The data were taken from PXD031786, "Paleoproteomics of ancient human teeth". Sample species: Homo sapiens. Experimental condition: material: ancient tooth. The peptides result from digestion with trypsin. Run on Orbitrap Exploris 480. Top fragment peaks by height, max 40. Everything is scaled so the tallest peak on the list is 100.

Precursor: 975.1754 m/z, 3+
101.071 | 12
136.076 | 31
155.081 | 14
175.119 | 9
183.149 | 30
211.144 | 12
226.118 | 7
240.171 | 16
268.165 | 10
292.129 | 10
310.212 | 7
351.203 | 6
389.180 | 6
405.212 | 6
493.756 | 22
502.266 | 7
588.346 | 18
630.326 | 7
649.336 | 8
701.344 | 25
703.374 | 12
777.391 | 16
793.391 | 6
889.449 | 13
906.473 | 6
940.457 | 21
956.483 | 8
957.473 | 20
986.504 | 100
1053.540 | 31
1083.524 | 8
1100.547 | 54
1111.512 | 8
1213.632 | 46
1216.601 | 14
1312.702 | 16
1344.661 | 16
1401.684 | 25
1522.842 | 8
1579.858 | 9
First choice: FPQYLQYLYQGPIVLNPWDQVK[Carboxymethyl]R
Certainty: 70%
Precursor neutral mass: 2922.504 Da
Peak identities: 175.119 = y1 | 588.346 = y4 | 703.374 = y5 | 889.449 = y6 | 986.504 = y7 | 493.756 = y7 2+ | 1100.547 = y8 | 1213.632 = y9 | 1312.702 = y10 | 1522.842 = y12 | 1579.858 = y13 | 649.336 = b5 | 777.391 = b6 | 940.457 = b7 | 1053.540 = b8 | 1216.601 = b9 | 1344.661 = b10 | 1401.684 = b11 | 1083.524 = y8-NH3 | 155.081 = int(GP) | 183.149 = int(PI-CO) | 211.144 = int(PI) | 226.118 = int(PQ) | 268.165 = int(GPI) | 292.129 = int(QY) | 310.212 = int(PIV) | 389.180 = int(PQY) | 405.212 = int(QYL) | 502.266 = int(PQYL) | 630.326 = int(PQYLQ) | 793.391 = int(PQYLQY) | 101.071 = imm. Q | 136.076 = imm. Y